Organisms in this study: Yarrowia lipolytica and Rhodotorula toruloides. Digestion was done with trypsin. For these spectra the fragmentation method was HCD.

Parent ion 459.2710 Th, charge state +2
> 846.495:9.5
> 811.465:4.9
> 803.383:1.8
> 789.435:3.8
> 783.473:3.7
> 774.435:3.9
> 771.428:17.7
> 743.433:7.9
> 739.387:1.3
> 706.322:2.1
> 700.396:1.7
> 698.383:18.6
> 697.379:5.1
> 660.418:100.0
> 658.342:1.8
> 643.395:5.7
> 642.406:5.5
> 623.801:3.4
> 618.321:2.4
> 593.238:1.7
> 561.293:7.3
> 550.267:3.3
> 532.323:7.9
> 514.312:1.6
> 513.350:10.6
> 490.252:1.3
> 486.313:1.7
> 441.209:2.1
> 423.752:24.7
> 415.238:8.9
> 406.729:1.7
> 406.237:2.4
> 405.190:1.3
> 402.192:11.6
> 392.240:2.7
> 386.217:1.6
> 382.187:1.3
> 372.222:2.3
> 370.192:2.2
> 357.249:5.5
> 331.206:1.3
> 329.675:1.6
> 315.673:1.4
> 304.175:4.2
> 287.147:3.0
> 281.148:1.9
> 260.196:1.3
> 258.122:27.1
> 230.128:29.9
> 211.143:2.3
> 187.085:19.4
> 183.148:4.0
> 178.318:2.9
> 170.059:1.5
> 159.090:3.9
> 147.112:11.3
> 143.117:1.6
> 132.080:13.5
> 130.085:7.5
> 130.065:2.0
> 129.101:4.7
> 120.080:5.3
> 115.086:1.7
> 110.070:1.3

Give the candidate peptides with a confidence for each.
AWFRPLK 99%

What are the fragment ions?
y5+ at 660.418 | a2+ at 230.128 | b2+ at 258.122 | y6++ at 423.752 | b6+ at 771.428 | y1+ at 147.112 | y4+ at 513.350 | y6+ at 846.495 | y6-NH3++ at 415.238 | a6+ at 743.433 | y1-NH3+ at 130.085 | b4+ at 561.293 | y5-NH3+ at 643.395 | y3+ at 357.249 | immonium F at 120.080 | y1-H2O+ at 129.101 | FR internal at 304.175 | PL-CO internal at 183.148 | immonium W at 159.090 | PL internal at 211.143 | b4++ at 281.148 | b5+ at 658.342 | b5++ at 329.675 | b6++ at 386.217 | FRPL internal at 514.312 | b3+ at 405.190 | WFR internal at 490.252 | y2+ at 260.196